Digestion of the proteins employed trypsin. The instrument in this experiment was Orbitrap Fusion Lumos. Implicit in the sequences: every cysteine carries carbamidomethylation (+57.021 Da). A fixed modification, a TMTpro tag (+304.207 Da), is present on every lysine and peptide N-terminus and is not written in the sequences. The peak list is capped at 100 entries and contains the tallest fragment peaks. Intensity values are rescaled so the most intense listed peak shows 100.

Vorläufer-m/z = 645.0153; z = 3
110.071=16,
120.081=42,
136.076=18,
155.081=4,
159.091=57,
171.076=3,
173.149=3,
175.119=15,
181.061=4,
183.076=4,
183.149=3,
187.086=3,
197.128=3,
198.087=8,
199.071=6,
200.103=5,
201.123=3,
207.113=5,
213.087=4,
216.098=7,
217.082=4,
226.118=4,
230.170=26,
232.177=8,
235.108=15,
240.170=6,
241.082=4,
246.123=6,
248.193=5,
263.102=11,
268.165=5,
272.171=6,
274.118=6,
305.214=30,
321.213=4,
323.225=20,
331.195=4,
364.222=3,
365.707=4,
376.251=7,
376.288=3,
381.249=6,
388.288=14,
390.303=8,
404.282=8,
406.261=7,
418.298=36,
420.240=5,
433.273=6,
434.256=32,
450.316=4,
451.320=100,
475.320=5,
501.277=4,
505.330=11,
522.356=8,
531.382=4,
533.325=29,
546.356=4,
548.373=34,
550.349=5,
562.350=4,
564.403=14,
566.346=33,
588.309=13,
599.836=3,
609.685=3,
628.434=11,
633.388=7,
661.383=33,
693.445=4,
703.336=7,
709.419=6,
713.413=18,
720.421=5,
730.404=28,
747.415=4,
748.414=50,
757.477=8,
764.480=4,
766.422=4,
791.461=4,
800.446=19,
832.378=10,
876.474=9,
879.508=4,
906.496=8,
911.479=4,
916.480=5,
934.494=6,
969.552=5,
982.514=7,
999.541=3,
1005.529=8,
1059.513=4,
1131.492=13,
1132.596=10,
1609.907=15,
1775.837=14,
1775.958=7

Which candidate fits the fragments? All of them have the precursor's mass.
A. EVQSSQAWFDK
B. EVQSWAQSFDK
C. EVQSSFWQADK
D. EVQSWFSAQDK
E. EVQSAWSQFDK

B, namely EVQSWAQSFDK.

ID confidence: 0.99
Fragment ions: 451.320: y1, 159.091: immonium W, 748.414: b4, 120.081: immonium F, 566.346: y2, 661.383: b3, 434.256: b1, 305.214: tag ion, 533.325: b2, 730.404: b4-H2O, 800.446: y4, 713.413: y3, 235.108: internal-SF, 505.330: a2, 263.102: internal-FD, 198.087: internal-QS-H2O, 906.496: a5, 1005.529: b6, 633.388: a3, 406.261: a1, 216.098: internal-QS, 982.514: y6-NH3, 934.494: b5, 274.118: internal-SW, 246.123: internal-SW-CO, 720.421: a4, 200.103: internal-AQ, 916.480: b5-H2O, 207.113: internal-SF-CO, 911.479: y5-NH3, 999.541: y6